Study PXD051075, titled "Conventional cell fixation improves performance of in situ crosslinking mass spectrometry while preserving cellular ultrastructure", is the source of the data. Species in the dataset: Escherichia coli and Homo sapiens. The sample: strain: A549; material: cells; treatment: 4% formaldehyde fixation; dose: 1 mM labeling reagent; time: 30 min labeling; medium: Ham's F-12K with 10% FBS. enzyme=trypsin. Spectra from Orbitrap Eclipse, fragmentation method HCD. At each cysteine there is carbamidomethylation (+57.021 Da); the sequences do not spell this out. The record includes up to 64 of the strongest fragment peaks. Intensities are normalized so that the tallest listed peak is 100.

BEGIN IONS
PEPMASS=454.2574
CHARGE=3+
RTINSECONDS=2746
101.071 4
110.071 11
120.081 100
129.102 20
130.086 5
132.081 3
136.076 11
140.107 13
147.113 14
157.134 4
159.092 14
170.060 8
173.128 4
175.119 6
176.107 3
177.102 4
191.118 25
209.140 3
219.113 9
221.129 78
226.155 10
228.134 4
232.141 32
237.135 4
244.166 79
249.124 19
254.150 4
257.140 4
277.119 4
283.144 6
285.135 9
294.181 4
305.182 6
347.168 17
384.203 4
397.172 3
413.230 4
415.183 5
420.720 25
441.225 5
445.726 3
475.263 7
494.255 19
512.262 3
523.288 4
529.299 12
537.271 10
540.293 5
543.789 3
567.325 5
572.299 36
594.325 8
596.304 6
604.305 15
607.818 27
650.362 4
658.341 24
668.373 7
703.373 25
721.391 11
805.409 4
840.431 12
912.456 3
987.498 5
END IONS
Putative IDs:
  K[Propionyl]RPETVATQFK, probability 75%
Precursor neutral mass: 1359.750 Da
Explained peaks: 101.071 is immonium Q, 120.081 is immonium F, 129.102 is y1-H2O, 130.086 is y1-NH3, 147.113 is y1, 157.134 is a1, 294.181 is y2, 523.288 is y4, 567.325 is b4, 594.325 is y5, 650.362 is b5-H2O, 668.373 is b5